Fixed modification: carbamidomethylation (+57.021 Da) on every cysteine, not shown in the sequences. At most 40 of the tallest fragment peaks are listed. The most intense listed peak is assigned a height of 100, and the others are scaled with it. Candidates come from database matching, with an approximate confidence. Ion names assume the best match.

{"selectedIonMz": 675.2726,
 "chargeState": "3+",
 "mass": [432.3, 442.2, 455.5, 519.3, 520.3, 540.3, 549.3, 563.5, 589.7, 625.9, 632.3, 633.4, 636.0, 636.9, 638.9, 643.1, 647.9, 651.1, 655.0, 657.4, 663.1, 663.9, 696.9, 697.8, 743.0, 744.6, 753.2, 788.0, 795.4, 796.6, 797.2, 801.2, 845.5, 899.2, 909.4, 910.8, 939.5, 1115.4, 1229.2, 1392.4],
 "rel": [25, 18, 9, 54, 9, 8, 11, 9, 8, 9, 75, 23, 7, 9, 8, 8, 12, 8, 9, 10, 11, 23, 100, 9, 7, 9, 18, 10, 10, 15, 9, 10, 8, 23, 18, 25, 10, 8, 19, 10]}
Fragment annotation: y4 (432.3); y5 +S (519.3); y6 +L (632.3); y7 +Y (795.4); y8 +N (909.4); y8²⁺ (455.5); y10²⁺ +SE (563.5); y13²⁺ +DDE (743.0); b5 (540.3); b6 +D (655.0); b8 +DE (899.2); b10 +SE (1115.4); b11 +N (1229.2); b12 +Y (1392.4); b12²⁺ (696.9); b13²⁺ +L (753.2); b14²⁺ +S (796.6); b16²⁺ +DL (910.8); b17²⁺ +G (939.5); b5-H3PO4 (442.2); b8-H3PO4 (801.2); b10-H2O²⁺ (549.3); b12-H3PO4²⁺ (647.9); b14-H2O²⁺ (788.0); b15-H2O²⁺ (845.5); y5 M+1 (520.3); y6 M+1 (633.4)
Proposed peptides: {"SGES[+79.9663]VDDESENYLSDLGK": "50%", "S[+79.9663]GESVDDESENYLSDLGK": "40%"}
Precursor neutral mass: 2022.796 Da

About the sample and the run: The sample was prepared from Arabidopsis thaliana. Recorded for this sample: material: guard cell protoplasts; extract: phosphopeptides (HAMMOC enrichment). The protease here was trypsin. Spectra were acquired on LTQ Orbitrap. Low-resolution MS/MS; allow 0.5 m/z on fragment masses.